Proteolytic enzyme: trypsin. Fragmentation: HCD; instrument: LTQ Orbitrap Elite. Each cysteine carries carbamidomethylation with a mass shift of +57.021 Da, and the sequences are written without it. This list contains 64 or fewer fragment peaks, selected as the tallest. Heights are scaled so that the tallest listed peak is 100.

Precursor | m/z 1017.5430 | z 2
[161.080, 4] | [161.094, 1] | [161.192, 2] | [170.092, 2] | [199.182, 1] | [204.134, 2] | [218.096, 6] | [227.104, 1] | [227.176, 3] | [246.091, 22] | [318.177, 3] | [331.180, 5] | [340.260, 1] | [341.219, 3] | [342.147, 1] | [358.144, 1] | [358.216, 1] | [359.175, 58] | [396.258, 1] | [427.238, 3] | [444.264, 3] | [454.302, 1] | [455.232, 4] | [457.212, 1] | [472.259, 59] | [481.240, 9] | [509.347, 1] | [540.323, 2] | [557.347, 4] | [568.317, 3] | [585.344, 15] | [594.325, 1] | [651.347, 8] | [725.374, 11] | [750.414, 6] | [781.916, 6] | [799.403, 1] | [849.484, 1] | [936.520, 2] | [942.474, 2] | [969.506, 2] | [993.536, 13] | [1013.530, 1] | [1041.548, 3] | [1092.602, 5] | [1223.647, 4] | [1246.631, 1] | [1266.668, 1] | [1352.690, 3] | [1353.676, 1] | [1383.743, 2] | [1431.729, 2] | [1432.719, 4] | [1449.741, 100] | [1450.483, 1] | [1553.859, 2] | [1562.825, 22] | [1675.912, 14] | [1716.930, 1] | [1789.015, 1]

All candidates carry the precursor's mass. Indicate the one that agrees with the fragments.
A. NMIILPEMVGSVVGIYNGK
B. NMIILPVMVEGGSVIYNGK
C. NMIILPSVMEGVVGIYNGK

Option A: NMIILPEMVGSVVGIYNGK.

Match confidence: 99%
Annotated peaks: int II-CO (199.182) | y2 (204.134) | a2 (218.096) | int PE (227.104) | int II (227.176) | b2 (246.091) | y3 (318.177) | a3 (331.180) | int IIL (340.260) | b3-NH3 (342.147) | int PEM (358.144) | int MII (358.216) | b3 (359.175) | a4 (444.264) | b4-NH3 (455.232) | int PEMV (457.212) | b4 (472.259) | y4 (481.240) | a5 (557.347) | b5-NH3 (568.317) | b5 (585.344) | y5 (594.325) | y6 (651.347) | y14^2 (725.374) | y7 (750.414) | y15^2 (781.916) | y8 (849.484) | y9 (936.520) | b8 (942.474) | y10 (993.536) | b9 (1041.548) | y11 (1092.602) | y12 (1223.647) | b12-H2O (1266.668) | y13 (1352.690) | b13 (1383.743) | y14-H2O (1431.729) | y14-NH3 (1432.719) | y14 (1449.741) | y15 (1562.825) | y16 (1675.912)